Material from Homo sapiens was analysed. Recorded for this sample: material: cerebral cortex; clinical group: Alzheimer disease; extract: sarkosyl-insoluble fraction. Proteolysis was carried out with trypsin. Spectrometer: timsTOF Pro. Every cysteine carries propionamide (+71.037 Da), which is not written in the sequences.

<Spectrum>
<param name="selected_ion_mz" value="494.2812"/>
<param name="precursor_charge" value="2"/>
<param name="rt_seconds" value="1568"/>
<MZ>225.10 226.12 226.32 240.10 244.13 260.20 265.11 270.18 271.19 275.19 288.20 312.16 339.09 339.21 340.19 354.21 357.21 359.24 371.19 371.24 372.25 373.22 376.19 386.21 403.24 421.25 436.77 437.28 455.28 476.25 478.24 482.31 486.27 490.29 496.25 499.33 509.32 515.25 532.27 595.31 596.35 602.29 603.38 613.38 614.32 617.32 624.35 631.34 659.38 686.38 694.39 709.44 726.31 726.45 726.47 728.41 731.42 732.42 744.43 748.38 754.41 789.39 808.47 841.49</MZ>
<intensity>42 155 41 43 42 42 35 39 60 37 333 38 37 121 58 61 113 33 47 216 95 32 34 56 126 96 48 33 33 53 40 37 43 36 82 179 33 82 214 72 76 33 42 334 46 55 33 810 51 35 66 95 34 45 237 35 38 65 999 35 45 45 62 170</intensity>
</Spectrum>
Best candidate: DKLVEDLR
Conf.: 0.99
Competing matches: none found
Elemental formula: C42H74N12O15
Theoretical neutral mass: 986.5397 Da
Precursor mass error: +8.3 ppm
Species: Homo sapiens
Precursor neutral mass: 986.548 Da
Peptide ends: one end was not made by the enzyme
What each peak is: b2-H2O+ (226.12), b2+ (244.13), y2+ (288.20), b3-H2O+ (339.21), b3-NH3+ (340.19), b3+ (357.21), y3-NH3+ (386.21), y3+ (403.24), y7++ (436.77), y4-NH3+ (515.25), y4+ (532.27), y5-NH3+ (614.32), y5+ (631.34), y6+ (744.43)